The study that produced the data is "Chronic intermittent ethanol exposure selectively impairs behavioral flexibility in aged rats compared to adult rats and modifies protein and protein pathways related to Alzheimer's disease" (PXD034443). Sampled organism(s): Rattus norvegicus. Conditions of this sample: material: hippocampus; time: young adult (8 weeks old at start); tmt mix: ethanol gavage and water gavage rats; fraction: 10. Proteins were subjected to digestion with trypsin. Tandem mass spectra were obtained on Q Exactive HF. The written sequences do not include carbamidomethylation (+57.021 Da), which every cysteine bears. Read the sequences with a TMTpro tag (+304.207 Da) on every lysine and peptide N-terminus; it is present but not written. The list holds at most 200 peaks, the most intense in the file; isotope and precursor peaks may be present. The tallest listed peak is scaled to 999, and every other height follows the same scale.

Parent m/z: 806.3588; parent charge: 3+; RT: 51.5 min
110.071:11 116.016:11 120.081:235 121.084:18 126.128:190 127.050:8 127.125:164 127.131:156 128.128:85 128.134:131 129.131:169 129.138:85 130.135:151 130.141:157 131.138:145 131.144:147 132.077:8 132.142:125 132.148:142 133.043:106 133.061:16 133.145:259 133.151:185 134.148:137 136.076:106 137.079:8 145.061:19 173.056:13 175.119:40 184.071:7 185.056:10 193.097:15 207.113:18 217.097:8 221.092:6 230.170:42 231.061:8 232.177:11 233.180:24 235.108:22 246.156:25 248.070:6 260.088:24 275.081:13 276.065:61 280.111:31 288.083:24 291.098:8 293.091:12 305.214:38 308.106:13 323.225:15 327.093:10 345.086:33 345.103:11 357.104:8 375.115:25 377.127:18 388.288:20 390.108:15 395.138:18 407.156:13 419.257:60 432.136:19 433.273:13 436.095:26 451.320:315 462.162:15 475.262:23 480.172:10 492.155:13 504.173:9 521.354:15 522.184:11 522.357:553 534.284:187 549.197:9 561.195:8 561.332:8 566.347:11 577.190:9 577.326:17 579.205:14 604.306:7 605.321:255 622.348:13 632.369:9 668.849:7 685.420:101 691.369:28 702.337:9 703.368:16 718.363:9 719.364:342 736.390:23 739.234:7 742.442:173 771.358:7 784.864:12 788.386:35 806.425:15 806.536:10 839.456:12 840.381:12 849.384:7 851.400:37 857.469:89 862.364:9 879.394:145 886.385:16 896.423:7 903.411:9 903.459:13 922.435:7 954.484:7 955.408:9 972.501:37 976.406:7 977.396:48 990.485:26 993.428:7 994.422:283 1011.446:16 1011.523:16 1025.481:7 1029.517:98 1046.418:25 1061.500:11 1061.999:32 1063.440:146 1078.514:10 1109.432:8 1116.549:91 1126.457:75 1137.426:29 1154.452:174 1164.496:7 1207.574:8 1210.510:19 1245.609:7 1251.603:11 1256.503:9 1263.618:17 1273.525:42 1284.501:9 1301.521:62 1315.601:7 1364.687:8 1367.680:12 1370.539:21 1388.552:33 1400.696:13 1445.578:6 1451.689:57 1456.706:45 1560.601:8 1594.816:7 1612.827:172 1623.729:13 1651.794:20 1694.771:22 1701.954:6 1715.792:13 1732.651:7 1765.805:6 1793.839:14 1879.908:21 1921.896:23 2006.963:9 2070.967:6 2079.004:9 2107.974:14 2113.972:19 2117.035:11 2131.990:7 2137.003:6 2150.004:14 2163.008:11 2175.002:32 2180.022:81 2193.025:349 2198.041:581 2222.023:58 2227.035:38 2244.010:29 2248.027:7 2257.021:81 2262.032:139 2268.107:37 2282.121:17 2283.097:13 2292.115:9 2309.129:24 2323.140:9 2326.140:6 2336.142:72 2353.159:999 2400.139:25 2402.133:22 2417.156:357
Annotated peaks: y1 451.320; y2 522.357; y3 685.420; y4 742.442; y5 857.469; y6 972.501; y7 1029.517; y8 1116.549; y9 1263.618; b1 419.257; b2 534.284; b3 605.321; b4 719.364; b5 879.394; b6 994.422; b7 1154.452; b8 1301.521; b9 1388.552; b10 1445.578; b11 1560.601; b13 1732.651; y5-H2O 839.456; y6-H2O 954.484; y9-H2O 1245.609; b4-NH3 702.337; b5-NH3 862.364; b6-H2O 976.406; b6-NH3 977.396; b7-NH3 1137.426; b8-NH3 1284.501; b9-H2O 1370.539; a3 577.326; a4 691.369; a5 851.400; a7 1126.457; a8 1273.525; SG-H2O internal 127.050; SG internal 145.061; GD internal 173.056; GY-CO internal 193.097; FS-CO internal 207.113; FS-H2O internal 217.097; GY internal 221.092; DD internal 231.061; FS internal 235.108; CD-CO internal 248.070; SGD internal 260.088; NC internal 275.081; CD internal 276.065; CF-CO internal 280.111; GDD internal 288.083; CF internal 308.106; GDDG internal 345.103; SGDD internal 375.115; CFS-H2O internal 377.127; NCD internal 390.108; CFS internal 395.138; FSGD internal 407.156; CDC internal 436.095; imm(F) 120.081; imm(C(cam)) 133.043; imm(Y) 136.076; intact tag 305.214; tag reporter 126.128; tag reporter 127.125; tag reporter 127.131; tag reporter 128.128; tag reporter 128.134; tag reporter 129.131; tag reporter 129.138; tag reporter 130.135; tag reporter 130.141; tag reporter 131.138; tag reporter 131.144; tag reporter 132.142; tag reporter 132.148; tag reporter 133.145; tag reporter 133.151; tag reporter 134.148; imm(F) iso1 121.084; imm(Y) iso1 137.079
Sequence: NDANCDCFSGDDGYAK [secure]
Modifications: only the fixed ones | Chemical formula: C87[13C]14H151N23[15N]4O37S2 | Bond coverage: 15 of 15 | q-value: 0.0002 | Stretches of unproven order: none